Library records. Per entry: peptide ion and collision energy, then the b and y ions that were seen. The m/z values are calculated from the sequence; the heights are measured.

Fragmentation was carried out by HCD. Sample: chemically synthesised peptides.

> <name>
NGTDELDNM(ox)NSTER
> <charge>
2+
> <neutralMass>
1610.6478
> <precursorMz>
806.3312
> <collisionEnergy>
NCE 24
# mz | intensity % | Ion
172.072 | 9 | b2
175.119 | 14 | y1
273.119 | 17 | b3
304.162 | 10 | y2
388.146 | 17 | b4
405.209 | 17 | y3
492.241 | 18 | y4
517.189 | 24 | b5
548.240 | 5 | y9++
606.284 | 27 | y5
612.762 | 4 | y10++
630.273 | 16 | b6
670.275 | 6 | y11++
720.799 | 17 | y12++
745.300 | 20 | b7
749.310 | 18 | y13++
753.320 | 19 | y6
859.343 | 3 | b8
867.362 | 51 | y7
982.389 | 100 | y8
1006.378 | 6 | b9
1095.474 | 51 | y9
1120.421 | 3 | b10
1207.453 | 5 | b11
1224.516 | 22 | y10
1339.543 | 29 | y11
1437.543 | 2 | b13
1440.591 | 2 | y12

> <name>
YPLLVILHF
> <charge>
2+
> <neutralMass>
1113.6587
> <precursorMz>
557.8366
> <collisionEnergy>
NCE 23
# mz | intensity % | Ion
166.086 | 6 | y1
261.123 | 26 | b2
303.145 | 13 | y2
374.207 | 19 | b3
416.229 | 6 | y3
427.779 | 6 | y7++
475.297 | 40 | b8++
476.305 | 100 | y8++
487.292 | 17 | b4
529.313 | 17 | y4
586.360 | 10 | b5
628.382 | 36 | y5
699.444 | 5 | b6
741.466 | 35 | y6
812.528 | 10 | b7
854.550 | 44 | y7
949.587 | 3 | b8
951.603 | 11 | y8

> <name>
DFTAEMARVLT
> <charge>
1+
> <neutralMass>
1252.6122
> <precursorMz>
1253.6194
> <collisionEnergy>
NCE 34
# mz | intensity % | Ion
263.103 | 7 | b2
364.150 | 17 | b3
435.187 | 13 | b4
488.319 | 9 | y4
559.356 | 8 | y5
564.230 | 42 | b5
690.397 | 40 | y6
695.271 | 20 | b6
766.308 | 14 | b7
819.439 | 3 | y7
890.476 | 6 | y8
922.409 | 41 | b8
991.524 | 7 | y9
1021.477 | 12 | b9
1134.561 | 26 | b10
1138.593 | 100 | y10

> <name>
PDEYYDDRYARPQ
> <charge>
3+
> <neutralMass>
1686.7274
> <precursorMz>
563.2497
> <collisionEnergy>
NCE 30
# mz | intensity % | Ion
213.087 | 14 | b2
244.129 | 8 | y2
342.130 | 11 | b3
395.720 | 13 | y6++
453.233 | 54 | y7++
471.267 | 2 | y4
505.193 | 3 | b4
510.746 | 4 | y8++
592.278 | 15 | y9++
634.331 | 4 | y5
673.810 | 25 | y10++
738.331 | 50 | y11++
783.283 | 5 | b6
795.845 | 100 | y12++

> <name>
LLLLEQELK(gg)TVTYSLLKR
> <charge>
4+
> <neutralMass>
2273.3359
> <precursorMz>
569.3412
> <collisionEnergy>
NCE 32
# mz | intensity % | Ion
175.119 | 13 | y1
227.175 | 100 | b2
303.214 | 5 | y2
340.259 | 11 | b3
390.242 | 6 | y6++
416.298 | 10 | y3
440.766 | 13 | y7++
490.300 | 7 | y8++
529.382 | 9 | y4
540.824 | 21 | y9++
608.007 | 10 | y14+++
616.414 | 27 | y5
645.702 | 16 | y15+++
661.893 | 23 | y10++
683.397 | 11 | y16+++
718.435 | 17 | y11++
779.477 | 34 | y6
782.956 | 25 | y12++
846.986 | 23 | y13++
880.525 | 57 | y7
911.507 | 67 | y14++
968.049 | 25 | y15++
979.594 | 15 | y8
1080.641 | 24 | y9

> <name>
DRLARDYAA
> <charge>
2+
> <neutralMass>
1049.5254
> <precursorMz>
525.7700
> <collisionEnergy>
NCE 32
# mz | intensity % | Ion
161.092 | 6 | y2
272.135 | 4 | b2
306.682 | 7 | b5++
364.196 | 40 | b6++
445.728 | 4 | b7++
456.257 | 2 | b4
468.257 | 100 | y8++
481.246 | 7 | b8++
666.321 | 5 | y6
779.405 | 11 | y7

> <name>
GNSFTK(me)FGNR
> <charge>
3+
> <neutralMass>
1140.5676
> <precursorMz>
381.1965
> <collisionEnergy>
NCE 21
# mz | intensity % | Ion
172.072 | 11 | b2
247.130 | 1 | y4++
259.104 | 2 | b3
289.162 | 2 | y2
346.183 | 8 | y3
368.709 | 62 | y6++
442.243 | 29 | y7++
485.759 | 100 | y8++
493.252 | 11 | y4
542.780 | 1 | y9++

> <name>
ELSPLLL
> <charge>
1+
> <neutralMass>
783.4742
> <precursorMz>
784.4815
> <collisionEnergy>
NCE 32
# mz | intensity % | Ion
243.134 | 17 | b2
245.186 | 48 | y2
330.166 | 20 | b3
358.270 | 7 | y3
427.219 | 18 | b4
455.323 | 100 | y4
540.303 | 42 | b5
542.355 | 14 | y5
653.387 | 16 | b6

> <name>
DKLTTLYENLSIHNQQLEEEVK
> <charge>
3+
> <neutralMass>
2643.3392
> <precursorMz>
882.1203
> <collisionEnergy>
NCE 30
# mz | intensity % | Ion
147.113 | 38 | y1
244.129 | 100 | b2
246.181 | 53 | y2
357.213 | 97 | b3
375.224 | 15 | y3
458.261 | 32 | b4
504.266 | 29 | y4
559.309 | 21 | b5
627.310 | 38 | y10++
633.309 | 24 | y5
672.393 | 24 | b6
683.852 | 6 | y11++
727.368 | 21 | y12++
746.393 | 21 | y6
764.904 | 6 | b13++
783.910 | 12 | y13++
821.925 | 6 | b14++
835.456 | 15 | b7
840.931 | 32 | y14++
874.452 | 15 | y7
885.955 | 3 | b15++
905.453 | 38 | y15++
949.984 | 12 | b16++
964.499 | 6 | b8
986.984 | 85 | y16++
1002.510 | 18 | y8
1006.526 | 6 | b17++
1043.526 | 50 | y17++
1071.047 | 6 | b18++
1078.542 | 9 | b9
1094.050 | 71 | y18++
1116.553 | 44 | y9
1135.569 | 15 | b19++
1144.574 | 100 | y19++
1191.626 | 9 | b10
1200.090 | 6 | b20++
1201.116 | 59 | y20++
1253.612 | 41 | y10
1366.696 | 6 | y11
1453.728 | 12 | y12

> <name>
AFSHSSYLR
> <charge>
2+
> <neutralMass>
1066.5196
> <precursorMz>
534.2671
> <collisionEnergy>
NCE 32
# mz | intensity % | Ion
175.119 | 17 | y1
219.113 | 22 | b2
288.203 | 3 | y2
306.145 | 4 | b3
381.698 | 65 | y6++
425.214 | 66 | y7++
443.204 | 6 | b4
451.266 | 4 | y3
498.749 | 24 | y8++
530.236 | 3 | b5
538.298 | 28 | y4
617.268 | 1 | b6
625.330 | 100 | y5
762.389 | 34 | y6
780.331 | 3 | b7
849.421 | 68 | y7
893.415 | 2 | b8
996.490 | 3 | y8

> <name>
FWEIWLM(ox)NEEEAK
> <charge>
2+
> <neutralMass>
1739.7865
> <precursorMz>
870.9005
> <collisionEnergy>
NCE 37
# mz | intensity % | Ion
147.113 | 8 | y1
218.150 | 13 | y2
334.155 | 100 | b2
347.193 | 8 | y3
463.198 | 42 | b3
476.235 | 13 | y4
576.282 | 5 | b4
605.278 | 9 | y5
719.321 | 18 | y6
762.361 | 1 | b5
866.356 | 15 | y7
979.440 | 15 | y8
1165.519 | 12 | y9
1278.604 | 4 | y10
1407.646 | 3 | y11